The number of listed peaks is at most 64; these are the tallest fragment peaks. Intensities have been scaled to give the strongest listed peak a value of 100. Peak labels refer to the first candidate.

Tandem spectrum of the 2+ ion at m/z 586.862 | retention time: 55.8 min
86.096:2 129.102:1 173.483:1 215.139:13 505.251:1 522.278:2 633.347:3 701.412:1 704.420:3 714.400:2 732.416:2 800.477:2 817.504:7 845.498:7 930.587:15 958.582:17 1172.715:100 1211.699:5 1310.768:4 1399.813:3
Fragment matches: 215.139 (y2); 505.251 (b4); 633.347 (b5); 732.416 (b6); 845.498 (b7); 958.582 (b8); 714.400 (b6-H2O); 704.420 (a6); 817.504 (a7); 930.587 (a8); 1172.715 (p); 86.096 (imm(L/I))
Candidate sequences:
- RQYGKVLIPV [99%]
Formula: C55H93N15O13 | Bond coverage: 5 of 9 | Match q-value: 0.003 | Protein's organism: Homo sapiens | Observed mass: 1171.709 Da | Residues whose order the peaks leave open: R1-G4, P9-V10

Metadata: Material from Homo sapiens was analysed. Sample conditions: run type: fraction series; strain: SK-N-MC expressing HLA-A*02:01; material: cells; health: Ewing sarcoma; treatment: untreated; extract: HLA class I peptides (bb7.2 immunoprecipitation); fraction: 2. Digestion enzyme: none used. MS instrument: Orbitrap Fusion.